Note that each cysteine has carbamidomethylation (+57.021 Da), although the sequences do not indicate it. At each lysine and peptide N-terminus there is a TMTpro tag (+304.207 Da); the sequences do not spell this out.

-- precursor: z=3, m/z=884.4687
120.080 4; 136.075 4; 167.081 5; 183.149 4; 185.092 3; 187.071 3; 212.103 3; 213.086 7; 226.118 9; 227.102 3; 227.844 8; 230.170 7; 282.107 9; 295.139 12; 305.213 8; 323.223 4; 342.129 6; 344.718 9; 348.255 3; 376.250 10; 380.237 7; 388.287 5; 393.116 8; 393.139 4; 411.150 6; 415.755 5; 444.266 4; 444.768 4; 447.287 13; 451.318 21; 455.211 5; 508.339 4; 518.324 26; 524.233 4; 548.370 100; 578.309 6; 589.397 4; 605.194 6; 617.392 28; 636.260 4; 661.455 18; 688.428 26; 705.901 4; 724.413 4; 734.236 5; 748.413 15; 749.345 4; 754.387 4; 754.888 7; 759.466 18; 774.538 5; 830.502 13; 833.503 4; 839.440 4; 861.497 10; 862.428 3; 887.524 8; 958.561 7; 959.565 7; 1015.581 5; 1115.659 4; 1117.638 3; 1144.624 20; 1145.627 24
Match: AAAVAAAGAGEPQS[Phospho]PDELLPK
Posterior probability: 99%
Other contenders: nothing close
Molecular formula: C101[13C]14H190N25[15N]4O39P | Calculated monoisotopic mass: 2650.3864 Da | Share of listed intensity explained: 72% | Bond coverage: 16 of 20 | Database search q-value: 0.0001 | Protein match: Mitochondrial import receptor subunit TOM22 homolog (TOMM22, Q9NS69) | Residues: 2-22 | Species: Homo sapiens | Residues whose order the peaks leave open: P12-S14, P15-E17
Peak annotations: internal PD-CO (185.092), internal GE (187.071), internal PD (213.086), internal PQ (226.118), internal EP (227.102), cleaved tag (305.213), internal PDE (342.129), a1 (348.255), b1 (376.250), internal PQS[Phospho] (393.116), b2 (447.287), y1 (451.318), internal PDEL (455.211), b3 (518.324), y2 (548.370), a4 (589.397), internal PQS[Phospho]PD (605.194), b4 (617.392), y3 (661.455), b5 (688.428), internal PQS[Phospho]PDE (734.236), y10++ (754.387), y10++ M+1 (754.888), b6 (759.466), y4 (774.538), b7 (830.502), b8 (887.524), b9 (958.561), b9 M+1 (959.565), b10 (1015.581), y7 (1115.659), b11 (1144.624), b11 M+1 (1145.627)

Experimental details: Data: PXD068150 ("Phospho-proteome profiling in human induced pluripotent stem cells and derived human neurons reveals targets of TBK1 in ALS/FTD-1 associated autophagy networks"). Species: Homo sapiens. Recorded for this sample: method: TMTpro 18-plex, Orbitrap HCD MS2. Proteins were subjected to digestion with trypsin. Method used for fragmentation: HCD.